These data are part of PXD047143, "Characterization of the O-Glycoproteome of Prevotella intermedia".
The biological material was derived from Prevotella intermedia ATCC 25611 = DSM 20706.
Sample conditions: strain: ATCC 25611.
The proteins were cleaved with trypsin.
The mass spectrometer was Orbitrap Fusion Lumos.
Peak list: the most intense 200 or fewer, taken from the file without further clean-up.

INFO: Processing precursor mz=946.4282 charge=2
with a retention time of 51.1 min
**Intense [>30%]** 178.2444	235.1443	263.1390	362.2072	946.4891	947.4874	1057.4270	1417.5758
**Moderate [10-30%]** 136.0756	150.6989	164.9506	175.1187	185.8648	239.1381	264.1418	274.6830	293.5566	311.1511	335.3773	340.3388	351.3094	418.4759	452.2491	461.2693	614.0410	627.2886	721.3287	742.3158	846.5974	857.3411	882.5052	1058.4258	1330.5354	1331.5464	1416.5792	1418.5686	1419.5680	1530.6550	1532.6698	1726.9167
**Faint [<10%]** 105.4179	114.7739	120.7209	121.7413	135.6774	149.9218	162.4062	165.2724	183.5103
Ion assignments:
y1 +R: 175.1187
y4 +SW(diox)F: 627.2886
y5 +D: 742.3158
y6 +D: 857.3411
y8 +AE: 1057.4270
y10 +C(cam)I: 1330.5354
y11 +S: 1417.5758
y12 +L: 1530.6550
b2 +VY: 263.1390
b3 +V: 362.2072
a2: 235.1443
Imm-Y: 136.0756
b2 isotope: 264.1418
y8 isotope: 1058.4258
y10 isotope: 1331.5464
y11 isotope: 1418.5686
y11 2nd isotope: 1419.5680
Best candidate: VYVLSC(cam)IAEDDSW(diox)FR (confidence 0.85)
Formula: C84H122N20O28S | Precursor mass error: -2.1 ppm | Cleavages seen: 9 of 14 | Taxon: Prevotella intermedia | Order not fixed by the main ion series: V1-Y2, C6-I7, A8-E9, S12-F14